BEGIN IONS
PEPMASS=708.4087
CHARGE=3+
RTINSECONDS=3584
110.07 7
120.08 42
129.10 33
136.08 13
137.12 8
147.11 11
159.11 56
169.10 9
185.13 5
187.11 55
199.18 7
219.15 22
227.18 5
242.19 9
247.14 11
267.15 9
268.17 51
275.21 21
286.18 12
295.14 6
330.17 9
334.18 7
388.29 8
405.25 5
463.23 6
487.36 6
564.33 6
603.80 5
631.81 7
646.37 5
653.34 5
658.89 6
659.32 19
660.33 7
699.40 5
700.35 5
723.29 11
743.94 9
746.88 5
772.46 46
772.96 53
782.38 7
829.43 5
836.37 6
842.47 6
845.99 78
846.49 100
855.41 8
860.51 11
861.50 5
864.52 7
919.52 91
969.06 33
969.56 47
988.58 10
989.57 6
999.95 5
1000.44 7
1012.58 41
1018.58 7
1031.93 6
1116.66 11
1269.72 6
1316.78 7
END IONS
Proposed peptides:
* VSVFFGGLSIKKDEEVLKK: 99%
Theoretical neutral mass: 2122.2038 Da; Precursor error: +0.2 ppm; Source protein: ATP-dependent RNA helicase DDX39A (DDX39A, O00148); Residues: 144-162; Organism: Homo sapiens; Observed mass: 2122.204 Da
Matched peaks: 120.08 = Imm-F, 129.10 = y1-H2O, 147.11 = y1, 159.11 = a2, 169.10 = b2-H2O, 187.11 = b2, 219.15 = VF-CO internal, 242.19 = IK internal, 247.14 = VF internal, 267.15 = FF-CO internal, 268.17 = b3-H2O, 275.21 = y2, 286.18 = b3, 295.14 = FF internal, 334.18 = SVF internal, 388.29 = y3, 487.36 = y4, 646.37 = y17^3+, 658.89 = y11^2+, 743.94 = y13^2+, 772.46 = y14^2+, 772.96 = y14^2+ isotope, 845.99 = y15^2+, 846.49 = y15^2+ isotope, 919.52 = y16^2+, 969.06 = y17^2+, 969.56 = y17^2+ isotope, 1012.58 = y18^2+, 1116.66 = y9, 1316.78 = y11

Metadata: organism=Homo sapiens. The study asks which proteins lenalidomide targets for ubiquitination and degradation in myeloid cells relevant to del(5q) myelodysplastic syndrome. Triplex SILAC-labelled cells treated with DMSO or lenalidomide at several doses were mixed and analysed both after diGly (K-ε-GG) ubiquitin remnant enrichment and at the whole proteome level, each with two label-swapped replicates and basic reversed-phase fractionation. Recorded for this sample: extract: whole proteome; method: triplex SILAC (light/medium/heavy), basic reversed-phase fractionation, Q Exactive; silac mix: light lenalidomide 1 uM, medium lenalidomide 10 uM, heavy DMSO; fraction: 04. The enzyme used for digestion was trypsin. How were the ions fragmented? By HCD.